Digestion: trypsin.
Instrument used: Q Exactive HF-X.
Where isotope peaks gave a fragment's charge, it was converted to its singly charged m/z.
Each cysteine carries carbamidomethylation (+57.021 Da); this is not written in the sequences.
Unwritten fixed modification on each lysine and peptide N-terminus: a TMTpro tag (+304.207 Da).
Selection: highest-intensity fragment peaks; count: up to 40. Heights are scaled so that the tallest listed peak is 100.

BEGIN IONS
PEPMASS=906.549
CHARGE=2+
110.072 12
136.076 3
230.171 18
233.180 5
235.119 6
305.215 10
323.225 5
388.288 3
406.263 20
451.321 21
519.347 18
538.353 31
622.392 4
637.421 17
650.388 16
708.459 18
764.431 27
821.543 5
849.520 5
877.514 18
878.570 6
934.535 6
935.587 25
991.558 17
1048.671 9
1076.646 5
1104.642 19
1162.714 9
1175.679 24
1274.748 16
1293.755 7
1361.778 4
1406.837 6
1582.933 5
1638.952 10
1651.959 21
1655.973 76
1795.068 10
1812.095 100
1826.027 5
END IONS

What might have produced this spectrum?
TLMNLGGLAVSK
Estimated confidence: almost certain

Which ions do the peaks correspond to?
451.321  y_1
538.353  y_2
637.421  y_3
708.459  y_4
821.543  y_5
878.570  y_6
935.587  y_7
1048.671  y_8
1162.714  y_9
1293.755  y_10
1406.837  y_11
406.263  b_1
519.347  b_2
650.388  b_3
764.431  b_4
877.514  b_5
934.535  b_6
991.558  b_7
1104.642  b_8
1175.679  b_9
1274.748  b_10
1361.778  b_11
622.392  a_3
849.520  a_5
1076.646  a_8
1812.095  p
305.215  cleaved tag

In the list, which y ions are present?
y1, y2, y3, y4, y5, y6, y7, y8, y9, y10 and y11.

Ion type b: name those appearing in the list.
b1, b2, b3, b4, b5, b6, b7, b8, b9, b10 and b11.

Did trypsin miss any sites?
The peptide contains none.